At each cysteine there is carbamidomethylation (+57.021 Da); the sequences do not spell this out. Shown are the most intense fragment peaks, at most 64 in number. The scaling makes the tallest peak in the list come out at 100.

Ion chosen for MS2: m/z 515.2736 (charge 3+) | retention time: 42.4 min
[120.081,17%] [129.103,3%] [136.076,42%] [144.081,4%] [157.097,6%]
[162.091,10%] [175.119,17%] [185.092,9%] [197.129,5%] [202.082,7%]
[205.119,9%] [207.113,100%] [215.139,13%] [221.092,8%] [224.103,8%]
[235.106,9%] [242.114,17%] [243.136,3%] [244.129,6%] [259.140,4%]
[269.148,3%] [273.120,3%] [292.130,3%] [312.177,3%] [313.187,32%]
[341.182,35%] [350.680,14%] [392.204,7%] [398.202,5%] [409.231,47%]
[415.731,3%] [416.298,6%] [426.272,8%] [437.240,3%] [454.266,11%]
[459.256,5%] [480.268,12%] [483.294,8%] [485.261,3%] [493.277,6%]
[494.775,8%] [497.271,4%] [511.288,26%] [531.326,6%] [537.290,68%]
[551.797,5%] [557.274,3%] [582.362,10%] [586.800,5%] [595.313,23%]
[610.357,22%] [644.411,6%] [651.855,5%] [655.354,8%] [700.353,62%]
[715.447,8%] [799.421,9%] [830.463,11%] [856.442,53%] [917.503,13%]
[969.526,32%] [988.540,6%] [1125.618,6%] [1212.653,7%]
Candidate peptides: {"SFPSGVIGVYGAPHR": "secure"}
Chemical formula: C71H106N20O19
Theoretical neutral mass: 1542.7943 Da
Error: +3.0 ppm
Protein match: Doublecortin domain-containing protein 2B (DCDC2B, A2VCK2)
Residues: 280-294
Observed mass: 1542.799 Da
Order not shown by the fragments: S1-F2, G5-V6
Labelled peaks:
| m/z | ion |
|---|---|
| 120.081 | immonium F |
| 129.103 | GV-28 internal |
| 136.076 | immonium Y |
| 157.097 | GV internal |
| 175.119 | y_1 |
| 185.092 | PS internal |
| 205.119 | y_3(2+) |
| 207.113 | a_2 |
| 221.092 | YG internal |
| 224.103 | PSG-18 internal |
| 235.106 | b_2 |
| 242.114 | PSG internal |
| 244.129 | SGV internal |
| 269.148 | y_5(2+) |
| 292.130 | YGA internal |
| 312.177 | y_2 |
| 341.182 | PSGV internal |
| 350.680 | y_6(2+) |
| 392.204 | y_3-17 |
| 409.231 | y_3 |
| 437.240 | y_13(3+) |
| 454.266 | PSGVI internal |
| 480.268 | y_4 |
| 511.288 | PSGVIG internal |
| 537.290 | y_5 |
| 557.274 | b_6-18 |
| 655.354 | y_13(2+) |
| 700.353 | y_6 |
| 799.421 | y_7 |
| 856.442 | y_8 |
| 969.526 | y_9 |
| 1125.618 | y_11 |
| 1212.653 | y_12 |

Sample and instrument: Organism: Homo sapiens. Ions fragmented via HCD.